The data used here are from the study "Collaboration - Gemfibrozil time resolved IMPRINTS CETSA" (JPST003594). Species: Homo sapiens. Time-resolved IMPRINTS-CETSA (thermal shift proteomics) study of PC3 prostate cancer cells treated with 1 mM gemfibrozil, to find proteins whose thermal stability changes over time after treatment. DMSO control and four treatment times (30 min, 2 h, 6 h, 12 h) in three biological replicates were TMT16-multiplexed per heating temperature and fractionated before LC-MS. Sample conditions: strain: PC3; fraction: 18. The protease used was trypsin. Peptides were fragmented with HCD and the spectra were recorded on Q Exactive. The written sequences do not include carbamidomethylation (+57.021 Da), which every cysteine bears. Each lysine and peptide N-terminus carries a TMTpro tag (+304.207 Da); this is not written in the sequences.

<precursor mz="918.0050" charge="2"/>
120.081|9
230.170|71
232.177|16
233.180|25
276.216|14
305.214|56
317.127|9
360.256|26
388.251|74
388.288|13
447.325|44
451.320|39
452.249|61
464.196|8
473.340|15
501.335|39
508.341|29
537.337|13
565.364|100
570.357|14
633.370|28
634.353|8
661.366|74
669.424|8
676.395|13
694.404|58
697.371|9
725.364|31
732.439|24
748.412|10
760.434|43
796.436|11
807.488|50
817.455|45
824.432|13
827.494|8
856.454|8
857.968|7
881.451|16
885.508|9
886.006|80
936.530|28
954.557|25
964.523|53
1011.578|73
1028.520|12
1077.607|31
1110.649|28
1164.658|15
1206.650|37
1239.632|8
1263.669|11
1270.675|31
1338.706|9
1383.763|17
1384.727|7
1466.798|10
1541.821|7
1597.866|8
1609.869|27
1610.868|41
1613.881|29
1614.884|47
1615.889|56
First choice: M(ox)ICVGFLEGGK
Probability: 0.99
Also possible: none in contention
Chemical formula: C69[13C]14H137N15[15N]4O22S2; Monoisotopic mass: 1833.9978 Da; Share of listed intensity explained: 61%; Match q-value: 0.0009; Neutral mass: 1833.995 Da; Cleavage: one end was not made by the enzyme; Order not shown by the fragments: none
Fragment annotation: 120.081 (F immonium), 305.214 (intact tag), 317.127 (int(CVG)), 451.320 (y1), 452.249 (b1), 464.196 (int(CVGF)), 501.335 (b2-CH4SO), 508.341 (y2), 537.337 (a2), 565.364 (y3), 661.366 (b3-CH4SO), 676.395 (y4-H2O), 694.404 (y4), 697.371 (a3), 725.364 (b3), 760.434 (b4-CH4SO), 796.436 (a4), 807.488 (y5), 817.455 (b5-CH4SO), 824.432 (b4), 881.451 (b5), 886.006 (p-CH4SO++), 954.557 (y6), 964.523 (b6-CH4SO), 1011.578 (y7), 1028.520 (b6), 1077.607 (b7-CH4SO), 1110.649 (y8), 1206.650 (b8-CH4SO), 1263.669 (b9-CH4SO), 1270.675 (y9), 1383.763 (y10)